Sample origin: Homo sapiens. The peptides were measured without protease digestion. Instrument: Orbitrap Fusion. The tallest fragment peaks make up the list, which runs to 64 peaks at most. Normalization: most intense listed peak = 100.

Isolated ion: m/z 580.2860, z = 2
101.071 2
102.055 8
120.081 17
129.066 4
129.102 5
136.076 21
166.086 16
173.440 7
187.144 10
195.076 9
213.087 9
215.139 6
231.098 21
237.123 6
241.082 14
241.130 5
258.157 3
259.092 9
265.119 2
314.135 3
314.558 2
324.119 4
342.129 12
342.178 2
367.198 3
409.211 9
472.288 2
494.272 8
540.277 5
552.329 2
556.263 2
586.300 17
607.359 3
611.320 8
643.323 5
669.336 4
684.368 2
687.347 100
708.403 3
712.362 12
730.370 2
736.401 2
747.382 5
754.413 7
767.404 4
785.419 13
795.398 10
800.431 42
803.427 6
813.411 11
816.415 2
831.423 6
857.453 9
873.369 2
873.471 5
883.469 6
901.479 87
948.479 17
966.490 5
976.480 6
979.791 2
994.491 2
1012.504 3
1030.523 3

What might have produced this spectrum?
EETLTRTYF [99%]

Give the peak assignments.
102.055 a1; 120.081 Imm-F; 136.076 Imm-Y; 166.086 y1; 187.144 TL-CO internal; 215.139 TL internal; 231.098 a2; 237.123 TY-CO internal; 241.082 b2-H2O; 258.157 TR internal; 259.092 b2; 265.119 TY internal; 342.129 b3-H2O; 472.288 TLTR internal; 556.263 b5-H2O; 586.300 y4; 669.336 y5-H2O; 687.347 y5; 712.362 b6-H2O; 730.370 b6; 800.431 y6; 803.427 a7; 813.411 b7-H2O; 831.423 b7; 883.469 y7-H2O; 901.479 y7; 966.490 a8; 976.480 b8-H2O; 994.491 b8; 1012.504 y8-H2O; 1030.523 y8

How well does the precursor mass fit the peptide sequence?
The calculated value is m/z 580.2851, and the resulting error is +1.5 ppm.

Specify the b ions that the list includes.
b2, b6, b7 and b8.

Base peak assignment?
The ion y5 accounts for m/z 687.347: the last 5 residues (TRTYF), charge 1+.